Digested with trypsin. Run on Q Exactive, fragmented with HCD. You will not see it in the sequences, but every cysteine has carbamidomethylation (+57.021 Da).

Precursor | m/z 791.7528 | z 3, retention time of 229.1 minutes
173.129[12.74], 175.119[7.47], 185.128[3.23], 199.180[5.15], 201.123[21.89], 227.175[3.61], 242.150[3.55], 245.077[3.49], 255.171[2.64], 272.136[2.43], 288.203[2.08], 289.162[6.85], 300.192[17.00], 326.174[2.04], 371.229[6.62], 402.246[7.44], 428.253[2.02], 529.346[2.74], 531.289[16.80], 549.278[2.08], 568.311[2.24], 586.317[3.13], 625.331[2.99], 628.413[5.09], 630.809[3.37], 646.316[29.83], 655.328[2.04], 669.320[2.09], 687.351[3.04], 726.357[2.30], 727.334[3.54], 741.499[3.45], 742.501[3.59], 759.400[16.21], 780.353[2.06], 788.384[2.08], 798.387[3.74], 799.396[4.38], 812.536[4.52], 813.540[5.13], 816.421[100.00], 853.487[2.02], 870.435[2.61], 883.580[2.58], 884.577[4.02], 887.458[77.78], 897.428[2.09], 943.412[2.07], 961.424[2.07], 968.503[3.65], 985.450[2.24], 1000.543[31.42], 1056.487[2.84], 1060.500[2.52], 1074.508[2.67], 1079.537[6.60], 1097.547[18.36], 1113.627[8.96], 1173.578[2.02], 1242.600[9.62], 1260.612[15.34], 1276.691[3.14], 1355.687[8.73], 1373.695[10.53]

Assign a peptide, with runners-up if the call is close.
1) SLVAGGTGPLDEYLIAGLDEINR (confidence 0.99)

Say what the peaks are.
* 173.129 = a_2
* 175.119 = y_1
* 185.128 = internal IA
* 199.180 = internal LI-CO
* 201.123 = b_2
* 227.175 = internal LI
* 242.150 = internal IAG
* 245.077 = internal DE
* 272.136 = y_2-NH3
* 289.162 = y_2
* 300.192 = b_3
* 371.229 = b_4
* 402.246 = y_3
* 428.253 = b_5
* 531.289 = y_4
* 568.311 = b_7-H2O
* 586.317 = b_7
* 625.331 = b_8-H2O
* 646.316 = y_5
* 759.400 = y_6
* 799.396 = y_7-NH3
* 816.421 = y_7
* 870.435 = y_8-NH3
* 887.458 = y_8
* 968.503 = b_11
* 1000.543 = y_9
* 1079.537 = b_12-H2O
* 1097.547 = b_12
* 1113.627 = y_10
* 1242.600 = b_13-H2O
* 1260.612 = b_13
* 1276.691 = y_11
* 1355.687 = b_14-H2O
* 1373.695 = b_14

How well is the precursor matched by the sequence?
The error is +6.0 ppm, given a calculated m/z of 791.7481.